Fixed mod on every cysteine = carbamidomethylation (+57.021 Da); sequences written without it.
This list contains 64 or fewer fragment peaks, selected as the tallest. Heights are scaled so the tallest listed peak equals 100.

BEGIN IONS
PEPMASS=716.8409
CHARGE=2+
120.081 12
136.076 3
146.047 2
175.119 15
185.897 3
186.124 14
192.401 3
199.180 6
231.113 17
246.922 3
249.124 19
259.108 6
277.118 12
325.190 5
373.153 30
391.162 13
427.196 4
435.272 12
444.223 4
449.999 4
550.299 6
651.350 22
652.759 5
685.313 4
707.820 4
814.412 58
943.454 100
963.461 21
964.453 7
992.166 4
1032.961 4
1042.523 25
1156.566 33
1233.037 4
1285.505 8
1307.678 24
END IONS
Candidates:
- EFNVEYTDFIR, probability 0.99
Mods: none
Calculated monoisotopic mass: 1431.6670 Da
Precursor error: +0.1 ppm
Bond coverage: 8 of 10
From protein: Methionine--tRNA ligase, mitochondrial (LOC113495148, A0A7E5VMQ1)
Residues: 98-108
Neutral mass: 1431.667 Da
Order not fixed by the main ion series: E1-F2, F9-I10
Peak annotations:
imm F 120.081
imm Y 136.076
y1 175.119
a2 249.124
b2-H2O 259.108
b2 277.118
b3-H2O 373.153
b3 391.162
y3 435.272
y4 550.299
y5 651.350
y6 814.412
y7 943.454
y8 1042.523
y9 1156.566

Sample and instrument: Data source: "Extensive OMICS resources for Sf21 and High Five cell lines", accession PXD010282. Species listed for the study: Spodoptera frugiperda and Trichoplusia ni. The sample: strain: High Five; material: cells; extract: tryptic peptides, high pH reversed-phase prefractionated; method: MaxQuant Andromeda peak list, HCD FTMS. enzyme=trypsin. Fragment m/z values are singly charged equivalents where a charge could be assigned, and as recorded otherwise.